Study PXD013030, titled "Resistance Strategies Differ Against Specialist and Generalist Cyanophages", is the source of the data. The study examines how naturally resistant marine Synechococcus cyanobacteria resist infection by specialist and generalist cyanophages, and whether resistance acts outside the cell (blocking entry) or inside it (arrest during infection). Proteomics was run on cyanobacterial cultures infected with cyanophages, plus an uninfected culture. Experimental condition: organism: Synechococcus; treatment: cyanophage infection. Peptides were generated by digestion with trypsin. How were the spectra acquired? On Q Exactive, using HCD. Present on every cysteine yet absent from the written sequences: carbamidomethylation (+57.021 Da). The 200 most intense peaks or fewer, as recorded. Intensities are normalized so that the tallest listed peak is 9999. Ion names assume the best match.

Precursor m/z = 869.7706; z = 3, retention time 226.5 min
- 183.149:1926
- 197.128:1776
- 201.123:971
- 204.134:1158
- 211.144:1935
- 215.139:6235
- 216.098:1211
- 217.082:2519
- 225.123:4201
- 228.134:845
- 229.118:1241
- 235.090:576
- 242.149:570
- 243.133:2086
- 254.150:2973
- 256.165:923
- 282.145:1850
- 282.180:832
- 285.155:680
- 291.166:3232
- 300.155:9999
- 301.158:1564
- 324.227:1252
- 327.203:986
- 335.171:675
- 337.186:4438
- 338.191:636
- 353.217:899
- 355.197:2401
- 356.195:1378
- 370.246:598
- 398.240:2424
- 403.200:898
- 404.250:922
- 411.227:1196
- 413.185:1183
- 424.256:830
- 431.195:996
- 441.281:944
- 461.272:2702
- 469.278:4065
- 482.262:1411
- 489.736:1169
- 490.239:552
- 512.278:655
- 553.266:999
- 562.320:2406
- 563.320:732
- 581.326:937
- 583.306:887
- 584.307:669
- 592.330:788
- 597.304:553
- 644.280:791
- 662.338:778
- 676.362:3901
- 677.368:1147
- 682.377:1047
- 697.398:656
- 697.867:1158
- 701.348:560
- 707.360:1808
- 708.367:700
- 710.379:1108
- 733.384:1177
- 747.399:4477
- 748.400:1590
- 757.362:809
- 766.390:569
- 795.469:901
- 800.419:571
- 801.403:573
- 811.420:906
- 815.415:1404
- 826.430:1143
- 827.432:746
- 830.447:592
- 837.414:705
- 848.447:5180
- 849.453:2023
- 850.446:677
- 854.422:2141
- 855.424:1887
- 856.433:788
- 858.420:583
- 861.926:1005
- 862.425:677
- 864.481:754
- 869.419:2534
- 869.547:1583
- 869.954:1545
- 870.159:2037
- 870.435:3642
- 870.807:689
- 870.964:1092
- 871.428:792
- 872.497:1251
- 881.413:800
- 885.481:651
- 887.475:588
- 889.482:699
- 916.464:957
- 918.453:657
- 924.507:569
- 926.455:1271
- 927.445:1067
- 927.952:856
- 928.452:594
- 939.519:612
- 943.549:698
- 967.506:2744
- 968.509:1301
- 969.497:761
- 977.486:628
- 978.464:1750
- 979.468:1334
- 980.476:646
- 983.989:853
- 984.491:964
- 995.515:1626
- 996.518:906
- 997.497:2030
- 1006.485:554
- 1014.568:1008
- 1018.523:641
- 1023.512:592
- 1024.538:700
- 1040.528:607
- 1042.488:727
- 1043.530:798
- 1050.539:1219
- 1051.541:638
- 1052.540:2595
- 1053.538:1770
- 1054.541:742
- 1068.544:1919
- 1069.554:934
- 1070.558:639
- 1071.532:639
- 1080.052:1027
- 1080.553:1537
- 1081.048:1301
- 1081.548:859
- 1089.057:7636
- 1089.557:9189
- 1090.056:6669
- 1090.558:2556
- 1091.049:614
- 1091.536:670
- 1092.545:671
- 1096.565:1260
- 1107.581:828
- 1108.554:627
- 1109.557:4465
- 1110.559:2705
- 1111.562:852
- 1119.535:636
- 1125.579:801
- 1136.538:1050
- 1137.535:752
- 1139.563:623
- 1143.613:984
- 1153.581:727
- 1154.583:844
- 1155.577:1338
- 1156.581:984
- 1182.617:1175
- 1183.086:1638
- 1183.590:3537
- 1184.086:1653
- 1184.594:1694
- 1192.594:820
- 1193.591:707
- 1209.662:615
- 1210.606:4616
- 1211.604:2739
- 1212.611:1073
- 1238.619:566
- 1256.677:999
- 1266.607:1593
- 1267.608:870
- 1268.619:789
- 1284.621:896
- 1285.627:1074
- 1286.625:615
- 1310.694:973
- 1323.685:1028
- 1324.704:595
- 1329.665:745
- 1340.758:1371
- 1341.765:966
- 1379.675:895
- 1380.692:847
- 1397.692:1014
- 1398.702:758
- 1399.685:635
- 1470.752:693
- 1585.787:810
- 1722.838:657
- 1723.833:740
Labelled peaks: no ion series assigned
Best hit: unassigned
Measured neutral mass: 2606.290 Da